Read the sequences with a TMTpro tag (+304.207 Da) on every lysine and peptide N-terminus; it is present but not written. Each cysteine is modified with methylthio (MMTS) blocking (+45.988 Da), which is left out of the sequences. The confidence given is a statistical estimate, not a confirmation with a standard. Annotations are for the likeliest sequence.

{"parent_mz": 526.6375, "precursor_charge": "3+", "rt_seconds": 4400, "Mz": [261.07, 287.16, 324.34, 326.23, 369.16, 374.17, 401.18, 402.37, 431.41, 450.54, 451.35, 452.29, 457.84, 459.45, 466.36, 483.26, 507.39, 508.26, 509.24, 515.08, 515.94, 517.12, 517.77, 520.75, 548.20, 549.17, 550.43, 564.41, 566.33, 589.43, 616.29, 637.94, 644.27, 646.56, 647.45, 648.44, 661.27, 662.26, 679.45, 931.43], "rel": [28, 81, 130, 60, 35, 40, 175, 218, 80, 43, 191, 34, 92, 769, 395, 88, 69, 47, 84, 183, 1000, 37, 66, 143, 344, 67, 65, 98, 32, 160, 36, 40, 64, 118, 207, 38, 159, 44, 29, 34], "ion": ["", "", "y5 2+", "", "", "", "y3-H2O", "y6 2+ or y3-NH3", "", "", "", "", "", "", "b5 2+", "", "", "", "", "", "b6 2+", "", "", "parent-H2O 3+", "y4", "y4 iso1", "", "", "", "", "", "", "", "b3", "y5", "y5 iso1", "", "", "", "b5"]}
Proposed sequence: LEVERVEMIR [65%]
Observed mass: 1576.891 Da

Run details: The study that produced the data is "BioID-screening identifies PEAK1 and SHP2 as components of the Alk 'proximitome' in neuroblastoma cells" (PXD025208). The sample was prepared from Homo sapiens. Sample details: strain: neuroblastoma cell line expressing inducible ALK-BirA*; material: cells; extract: streptavidin pull-down of biotinylated proteins. Enzyme: trypsin. Fragment spectra were generated by CID and measured on Orbitrap Fusion Lumos. Fragment tolerance: 0.5 m/z.